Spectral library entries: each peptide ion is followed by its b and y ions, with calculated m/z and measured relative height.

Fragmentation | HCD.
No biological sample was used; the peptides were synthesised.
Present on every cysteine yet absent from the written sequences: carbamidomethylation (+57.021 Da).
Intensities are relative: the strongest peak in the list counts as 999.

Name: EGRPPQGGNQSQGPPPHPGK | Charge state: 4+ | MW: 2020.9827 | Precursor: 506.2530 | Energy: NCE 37
mz  Int.  Annotation
147.113  143  y1
204.134  99  y2
301.187  771  y3
316.679  95  y6^2+
333.172  60  b6^2+
365.206  200  y7^2+
390.193  163  b8^2+
438.246  125  y4
440.225  181  b4
447.215  639  b9^2+
511.244  510  b10^2+
535.299  262  y5
554.760  208  b11^2+
632.352  999  y6
647.300  115  b13^2+
665.337  97  b6
729.404  407  y7
779.379  117  b8
786.426  553  y8
893.422  156  b9
1021.481  54  b10
//

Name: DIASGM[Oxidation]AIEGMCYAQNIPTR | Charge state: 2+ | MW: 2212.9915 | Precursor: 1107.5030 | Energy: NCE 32
mz  Int.  Annotation
175.119  243  y1
229.118  217  b2
300.155  104  b3
373.219  999  y3
486.303  132  y4
591.244  76  b6
600.346  130  y5
662.281  93  b7
728.405  95  y6
799.442  110  y7
962.505  71  y8
//

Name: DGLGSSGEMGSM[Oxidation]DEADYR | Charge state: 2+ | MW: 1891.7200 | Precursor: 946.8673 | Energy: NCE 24
mz  Int.  Annotation
175.119  245  y1
286.140  177  b3
338.182  619  y2
343.161  193  b4
430.193  311  b5
453.209  354  y3
517.225  199  b6
524.246  332  y4
653.289  201  y5
703.289  339  b8
732.274  72  y13^2+
768.316  316  y6
775.790  302  y14^2+
804.301  999  y15^2+
834.330  357  b9
860.843  344  y16^2+
889.354  101  y17^2+
915.351  322  y7
1002.383  98  y8
1059.405  780  y9
1190.445  709  y10
1319.488  102  y11
1369.488  82  b14
1376.509  372  y12
1463.541  214  y13
//

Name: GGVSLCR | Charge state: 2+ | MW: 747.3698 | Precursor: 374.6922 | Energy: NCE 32
mz  Int.  Annotation
115.050  33  b2
175.119  152  y1
214.119  39  b3
335.150  112  y2
448.234  181  y3
535.266  999  y4
634.334  57  y5
//

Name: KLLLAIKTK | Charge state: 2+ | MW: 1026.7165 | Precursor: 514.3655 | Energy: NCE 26
mz  Int.  Annotation
147.113  115  y1
242.186  201  b2
248.160  206  y2
355.270  148  b3
376.255  115  y3
393.776  32  y7^2+
441.313  24  b8^2+
450.318  84  y8^2+
468.354  123  b4
489.340  132  y4
539.392  103  b5
560.377  357  y5
652.476  171  b6
673.461  440  y6
780.571  125  b7
786.545  999  y7
881.618  121  b8
899.629  734  y8
//

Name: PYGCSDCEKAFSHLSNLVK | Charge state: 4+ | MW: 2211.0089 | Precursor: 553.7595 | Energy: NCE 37
mz  Int.  Annotation
147.113  999  y1
246.181  456  y2
261.123  448  b2
318.145  185  b3
359.265  114  y3
405.745  168  y7^2+
449.261  119  y8^2+
473.308  115  y4
478.175  136  b4
511.601  40  y13^3+
513.871  146  b13^3+
522.795  66  y9^2+
551.566  56  b14^3+
558.314  99  y10^2+
560.340  626  y5
565.208  36  b5
580.577  147  b15^3+
584.724  79  b10^2+
618.591  170  b16^3+
622.362  107  y11^2+
632.298  89  y16^3+
651.305  102  y17^3+
656.286  44  b17^3+
658.258  30  b11^2+
673.424  427  y6
680.234  144  b6
686.883  33  y12^2+
689.308  97  b18^3+
701.774  60  b12^2+
766.898  119  y13^2+
770.303  167  b13^2+
810.483  138  y7
824.412  106  y14^2+
826.845  35  b14^2+
867.928  223  y15^2+
897.515  197  y8
927.383  82  b16^2+
969.308  75  b8
976.454  127  y17^2+
1044.584  125  y9
1115.621  161  y10
1168.440  36  b10
1243.716  43  y11
//

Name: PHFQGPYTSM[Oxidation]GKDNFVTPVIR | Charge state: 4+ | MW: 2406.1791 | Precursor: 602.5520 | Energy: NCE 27
mz  Int.  Annotation
175.119  195  y1
235.119  269  b2
242.666  350  y4^2+
288.203  44  y2
293.190  118  y5^2+
332.664  42  b6^2+
382.187  80  b3
387.271  109  y3
464.719  61  b8^2+
484.324  999  y4
510.246  121  b4
567.267  230  b5
581.963  41  y15^3+
585.372  976  y5
664.320  57  b6
684.440  163  y6
696.869  53  y12^2+
740.385  158  y13^2+
788.846  248  b14^2+
790.909  149  y14^2+
827.383  107  b7
862.380  267  b15^2+
//

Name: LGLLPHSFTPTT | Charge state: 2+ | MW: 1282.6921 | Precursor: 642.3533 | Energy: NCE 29
mz  Int.  Annotation
120.066  234  y1
171.113  311  b2
221.113  135  y2
284.197  861  b3
318.166  999  y3
397.281  115  b4
419.214  90  y4
483.774  46  b9^2+
494.334  21  b5
532.300  75  b10^2+
582.824  54  b11^2+
631.393  69  b6
653.314  20  y6
718.425  54  b7
790.373  49  y7
865.493  134  b8
887.426  443  y8
966.541  942  b9
1000.510  117  y9
1063.594  11  b10
1113.594  30  y10
1164.641  91  b11
1170.615  73  y11
//

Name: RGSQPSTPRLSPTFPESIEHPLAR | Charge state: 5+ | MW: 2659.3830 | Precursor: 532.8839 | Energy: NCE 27
mz  Int.  Annotation
175.119  18  y1
214.130  2  b2
215.114  11  b4^2+
228.650  68  y4^2+
246.156  16  y2
263.640  8  b5^2+
297.180  23  y5^2+
301.162  15  b3
307.156  19  b6^2+
359.240  9  y3
361.701  14  y6^2+
383.540  749  y10^3+
389.879  5  b11^3+
418.243  18  y7^2+
429.220  145  b4
432.563  47  y11^3+
455.913  11  b13^3+
456.293  203  y4
461.759  156  y8^2+
484.257  17  b9^2+
498.596  5  y13^3+
526.273  147  b5
526.280  147  y9^2+
527.607  5  y14^3+
540.799  6  b10^2+
574.807  999  y10^2+
584.315  127  b11^2+
593.352  106  y5
613.305  14  b6
648.341  72  y11^2+
649.686  77  y17^3+
683.365  773  b13^2+
683.369  773  y18^3+
698.865  11  y12^2+
712.380  30  y19^3+
722.394  99  y6
744.731  48  y20^3+
747.391  10  y13^2+
756.900  416  b14^2+
835.478  25  y7
922.510  88  y8
925.500  6  y16^2+
1051.553  23  y9
1148.606  14  y10
//

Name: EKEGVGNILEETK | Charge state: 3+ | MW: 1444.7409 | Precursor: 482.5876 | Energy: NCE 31
mz  Int.  Annotation
147.113  105  y1
248.160  399  y2
253.626  3  y4^2+
258.145  62  b2
300.653  2  b6^2+
310.169  80  y5^2+
357.674  11  b7^2+
366.711  25  y6^2+
377.203  146  y3
387.187  24  b3
444.209  15  b4
506.246  770  y4
543.277  29  b5
600.299  27  b6
619.330  999  y5
658.856  8  y12^2+
714.342  247  b7
732.414  125  y6
827.426  54  b8
846.457  18  y7
903.478  21  y8
940.510  3  b9
1059.568  2  y10
//

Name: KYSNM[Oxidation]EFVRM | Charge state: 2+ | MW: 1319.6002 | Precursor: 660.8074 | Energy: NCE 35
mz  Int.  Annotation
150.058  77  y1
292.166  472  b2
306.159  323  y2
379.198  160  b3
405.228  204  y3
552.296  615  y4
586.282  136  b9^2+
681.339  480  y5
828.374  220  y6
916.387  52  b7
942.417  239  y7
1029.449  999  y8
1192.513  490  y9
//

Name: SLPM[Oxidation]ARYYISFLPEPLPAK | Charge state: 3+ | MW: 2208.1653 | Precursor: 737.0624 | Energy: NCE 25
mz  Int.  Annotation
147.113  101  y1
201.123  99  b2
315.203  101  y3
376.221  268  y7^2+
432.763  77  y8^2+
499.742  88  b8^2+
525.340  129  y5
556.284  154  b9^2+
673.334  97  b11^2+
729.876  31  b12^2+
751.435  999  y7
864.519  82  y8
891.450  46  b15^2+
947.992  40  b16^2+
998.476  74  b8
1005.032  249  y17^2+
1098.619  64  y10
1111.560  51  b9
1345.661  85  b11
1458.745  54  b12
//

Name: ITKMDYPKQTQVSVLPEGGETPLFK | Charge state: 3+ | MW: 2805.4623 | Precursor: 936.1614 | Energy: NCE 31
mz  Int.  Annotation
147.113  20  y1
215.139  49  b2
294.181  58  y2
343.234  32  b3
474.274  54  b4
504.318  311  y4
537.777  346  y10^2+
589.301  96  b5
594.319  79  y11^2+
605.366  77  y5
667.842  49  b11^2+
717.376  70  b12^2+
752.365  283  b6
760.893  120  b13^2+
791.430  37  y7
810.427  112  b14^2+
848.451  185  y8
851.457  19  y16^2+
866.969  70  b15^2+
977.494  97  y9
977.512  97  b8
1028.060  28  y19^2+
1074.547  999  y10
1105.571  16  b9
1109.591  19  y20^2+
1187.631  142  y11
1286.699  43  y12
1373.731  68  y13
1433.746  21  b12
1472.800  28  y14
1619.846  29  b14
1732.930  25  b15
//